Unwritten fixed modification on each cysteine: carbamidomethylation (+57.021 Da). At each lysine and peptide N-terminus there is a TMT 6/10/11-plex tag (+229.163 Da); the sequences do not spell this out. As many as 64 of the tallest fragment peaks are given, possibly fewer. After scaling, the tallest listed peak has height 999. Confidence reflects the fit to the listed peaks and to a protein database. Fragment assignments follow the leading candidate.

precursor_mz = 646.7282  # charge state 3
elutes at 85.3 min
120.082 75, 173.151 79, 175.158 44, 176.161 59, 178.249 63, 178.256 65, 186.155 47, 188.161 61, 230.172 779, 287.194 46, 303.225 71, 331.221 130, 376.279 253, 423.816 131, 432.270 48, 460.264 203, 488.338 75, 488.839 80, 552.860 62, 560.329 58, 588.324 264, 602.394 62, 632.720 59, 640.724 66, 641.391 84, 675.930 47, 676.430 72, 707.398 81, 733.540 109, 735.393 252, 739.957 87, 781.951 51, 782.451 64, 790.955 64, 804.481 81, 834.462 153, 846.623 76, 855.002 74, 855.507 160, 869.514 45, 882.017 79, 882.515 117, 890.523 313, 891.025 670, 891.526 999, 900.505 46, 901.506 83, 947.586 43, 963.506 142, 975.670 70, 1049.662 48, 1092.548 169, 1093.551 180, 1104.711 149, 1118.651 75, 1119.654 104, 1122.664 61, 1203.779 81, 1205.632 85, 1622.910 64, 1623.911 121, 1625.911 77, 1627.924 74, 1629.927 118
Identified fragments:
m/z 376.279: y1 +K
m/z 733.540: y2 +K
m/z 846.623: y3 +I
m/z 423.816: y3++
m/z 975.670: y4 +E
m/z 488.338: y4++
m/z 1104.711: y5 +E
m/z 552.860: y5++
m/z 1203.779: y6 +V
m/z 602.394: y6++
m/z 675.930: y7++ +F
m/z 739.957: y8++ +Q
m/z 804.481: y9++ +E
m/z 331.221: b1 +T
m/z 460.264: b2 +E
m/z 588.324: b3 +Q
m/z 735.393: b4 +F
m/z 834.462: b5 +V
m/z 963.506: b6 +E
m/z 1092.548: b7 +E
m/z 1205.632: b8 +I
m/z 781.951: b9++ +K
m/z 303.225: a1
m/z 432.270: a2
m/z 560.329: a3
m/z 707.398: a4
m/z 640.724: parent-H2O+++
m/z 120.082: immonium F
m/z 230.172: whole tag
m/z 488.839: y4++ isotope
m/z 676.430: y7++ isotope
m/z 782.451: b9++ isotope
m/z 1093.551: b7 isotope
Peptide matches: {"TEQFVEEIKK": "secure"}
Precursor mass error: +9.6 ppm | Share of listed intensity explained: 52% | Bond coverage: 9 of 9 | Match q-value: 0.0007 | Protein: Malate/L-lactate dehydrogenase (Dhaf_1965, B8FR90) | Protein positions: 289-298 | Organism: Desulfitobacterium hafniense | Measured neutral mass: 1937.163 Da

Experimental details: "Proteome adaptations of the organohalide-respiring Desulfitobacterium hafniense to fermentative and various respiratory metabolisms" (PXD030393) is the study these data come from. Taxonomy: Desulfitobacterium hafniense DCB-2. The sample: strain: DCB-2; material: cells; extract: OFF-Gel peptide fraction; fraction: 03. The sample was digested using trypsin. Spectra from Orbitrap Fusion Lumos, fragmentation method HCD.